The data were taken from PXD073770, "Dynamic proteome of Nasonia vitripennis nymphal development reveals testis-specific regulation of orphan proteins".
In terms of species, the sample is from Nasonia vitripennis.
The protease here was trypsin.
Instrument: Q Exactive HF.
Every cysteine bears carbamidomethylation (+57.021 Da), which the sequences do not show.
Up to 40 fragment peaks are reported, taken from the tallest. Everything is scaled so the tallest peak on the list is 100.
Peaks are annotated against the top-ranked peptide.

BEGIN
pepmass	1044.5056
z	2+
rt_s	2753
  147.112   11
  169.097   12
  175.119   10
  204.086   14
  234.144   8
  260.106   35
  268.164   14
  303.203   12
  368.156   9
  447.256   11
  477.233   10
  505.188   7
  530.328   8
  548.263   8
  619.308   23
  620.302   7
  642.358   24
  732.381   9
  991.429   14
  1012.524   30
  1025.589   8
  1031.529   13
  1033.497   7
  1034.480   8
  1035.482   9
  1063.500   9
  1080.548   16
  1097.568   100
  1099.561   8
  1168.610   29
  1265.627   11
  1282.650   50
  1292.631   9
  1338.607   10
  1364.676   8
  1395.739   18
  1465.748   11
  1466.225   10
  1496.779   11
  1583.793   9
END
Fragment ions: y1 = 147.112 | y3 = 303.203 | y5 = 530.328 | y10 = 1097.568 | y11 = 1168.610 | y12 = 1282.650 | y13 = 1395.739 | y14 = 1496.779 | b2 = 260.106 | b4 = 505.188 | b9 = 991.429 | y10-17 = 1080.548 | y12-17 = 1265.627 | AP internal = 169.097
ID: MQMNSTINAPNNNQNLGVK [very high]
Formula: C84H142N28O30S2
Calculated mass: 2086.9888 Da
Precursor error: +3.8 ppm
Bonds covered: 10 of 18
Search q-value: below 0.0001
Source protein: Activator of Hsp90 ATPase AHSA1-like N-terminal domain-containing protein (100114424, A0A7M7LMP7)
Species: Nasonia vitripennis